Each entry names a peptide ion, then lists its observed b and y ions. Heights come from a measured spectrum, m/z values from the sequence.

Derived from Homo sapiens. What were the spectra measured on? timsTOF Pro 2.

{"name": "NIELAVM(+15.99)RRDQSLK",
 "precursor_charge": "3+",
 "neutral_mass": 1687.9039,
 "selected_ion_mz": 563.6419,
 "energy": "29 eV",
 "mz": [260.197, 347.229, 357.177, 470.261, 472.255, 475.287, 525.280, 550.306, 574.814, 607.819, 610.332, 640.366, 666.874, 715.364, 731.396, 771.906, 787.938],
 "intensity": [14, 24, 13, 18, 12, 5, 19, 18, 21, 15, 50, 26, 22, 18, 100, 8, 11],
 "ann": ["y2", "y3", "b3", "b4", "b8²⁺", "y4", "y8²⁺", "b9²⁺", "y9²⁺", "b10²⁺", "y10²⁺", "b6", "y11²⁺", "b12²⁺", "y12²⁺", "b13²⁺", "y13²⁺"]}

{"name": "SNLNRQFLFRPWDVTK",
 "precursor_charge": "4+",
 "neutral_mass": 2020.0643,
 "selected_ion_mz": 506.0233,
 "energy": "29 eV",
 "mz": [202.082, 248.160, 347.229, 373.198, 429.209, 430.722, 451.248, 462.256, 524.782, 581.324, 585.310, 648.335, 654.859, 713.369, 718.888, 745.388, 780.415, 837.929, 860.437, 901.489, 1048.557, 1161.641],
 "intensity": [34, 35, 46, 58, 42, 46, 42, 41, 100, 22, 54, 45, 67, 55, 37, 26, 40, 32, 36, 34, 28, 31],
 "ann": ["b2", "y2", "y3", "y6²⁺", "b4", "b7²⁺", "y7²⁺", "y4", "y8²⁺", "y9²⁺", "b5", "y5", "y10²⁺", "b6", "y11²⁺", "y6", "b12²⁺", "b13²⁺", "b7", "y7", "y8", "y9"]}

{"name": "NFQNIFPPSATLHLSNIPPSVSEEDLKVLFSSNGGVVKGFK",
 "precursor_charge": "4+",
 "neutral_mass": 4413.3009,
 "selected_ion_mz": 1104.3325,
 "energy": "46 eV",
 "mz": [390.177, 504.220, 617.304, 764.373, 891.452, 898.009, 992.552, 1079.584, 1212.145, 1260.671, 1339.737],
 "intensity": [54, 53, 83, 54, 55, 100, 42, 7, 39, 47, 8],
 "ann": ["b3", "b4", "b5", "b6", "b16²⁺", "y17²⁺", "y10", "y11", "y23²⁺", "y24²⁺", "y13"]}